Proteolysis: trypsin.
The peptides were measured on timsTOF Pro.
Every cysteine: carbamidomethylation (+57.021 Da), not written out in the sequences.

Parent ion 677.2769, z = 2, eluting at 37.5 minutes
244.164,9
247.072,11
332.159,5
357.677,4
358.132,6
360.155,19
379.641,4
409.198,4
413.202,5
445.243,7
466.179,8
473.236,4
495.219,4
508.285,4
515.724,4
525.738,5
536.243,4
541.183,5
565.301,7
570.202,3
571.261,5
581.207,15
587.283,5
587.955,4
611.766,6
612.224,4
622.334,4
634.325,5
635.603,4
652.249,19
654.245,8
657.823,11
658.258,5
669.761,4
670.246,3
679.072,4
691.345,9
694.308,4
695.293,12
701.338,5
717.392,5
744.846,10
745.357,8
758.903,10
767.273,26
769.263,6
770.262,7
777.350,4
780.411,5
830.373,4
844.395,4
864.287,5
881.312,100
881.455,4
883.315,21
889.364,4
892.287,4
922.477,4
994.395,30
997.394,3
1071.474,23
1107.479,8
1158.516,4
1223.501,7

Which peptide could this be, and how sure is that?
MDLLNDADMCR (0.99)

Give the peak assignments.
247.072  b2
332.159  a3
360.155  b3
445.243  a4
466.179  y3
473.236  b4
581.207  y4
587.283  b5
652.249  y5
767.273  y6
864.287  y7-NH3
881.312  y7
994.395  y8
1107.479  y9

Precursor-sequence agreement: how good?
Calculated m/z 677.2834 implies an error of -9.6 ppm.

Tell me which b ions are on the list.
b2, b3, b4 and b5.

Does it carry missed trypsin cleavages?
Count: 0.